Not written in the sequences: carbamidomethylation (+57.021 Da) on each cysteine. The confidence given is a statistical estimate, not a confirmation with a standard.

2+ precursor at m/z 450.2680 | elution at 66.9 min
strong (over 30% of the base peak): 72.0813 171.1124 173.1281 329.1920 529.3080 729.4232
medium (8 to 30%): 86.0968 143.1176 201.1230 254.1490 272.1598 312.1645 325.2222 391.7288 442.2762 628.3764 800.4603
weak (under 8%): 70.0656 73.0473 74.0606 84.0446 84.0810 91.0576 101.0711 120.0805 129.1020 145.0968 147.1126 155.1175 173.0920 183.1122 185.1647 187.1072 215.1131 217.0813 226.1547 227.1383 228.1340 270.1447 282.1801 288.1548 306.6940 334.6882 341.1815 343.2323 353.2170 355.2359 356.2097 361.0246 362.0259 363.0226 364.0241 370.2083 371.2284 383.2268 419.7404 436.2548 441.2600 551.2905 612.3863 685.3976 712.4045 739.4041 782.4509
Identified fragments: 147.11 -> y1, 529.31 -> y4, 628.38 -> y5, 685.40 -> y6, 272.16 -> b3, 371.23 -> b4, 129.10 -> y1-H2O, 226.15 -> y2-H2O, 227.14 -> y2-NH3, 334.69 -> y6-NH3²⁺, 254.15 -> b3-H2O, 353.22 -> b4-H2O, 74.06 -> a1, 343.23 -> a4, 441.26 -> parent-H2O²⁺, 143.12 -> int LG-CO, 171.11 -> int LG, 70.07 -> imm P, 72.08 -> imm V, 84.08 -> imm K-NH3, 86.10 -> imm L/I
Sequence: TLGVQ[+0.9840]RPK
Chance of being right: 70%
Also possible: TLGVQR[+0.9840]PK (confidence 20%)
These differ only in where the modification sits.
From protein: Myb-binding protein 1A (MYBBP1A, Q9BQG0); Location: 1141-1148; Protein's organism: Homo sapiens; Precursor neutral mass: 898.521 Da

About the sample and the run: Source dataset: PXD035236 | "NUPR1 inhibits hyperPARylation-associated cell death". Derived from Homo sapiens. Sample conditions: strain: MiaPaCa-2; material: cell lysate immunoprecipitate; treatment: control (complete DMEM); time: 24 h; extract: anti-GFP immunoprecipitation (GFP-Trap). Protein cleavage by trypsin. The fragmentation method was HCD, and the measurements were made on Q Exactive Plus.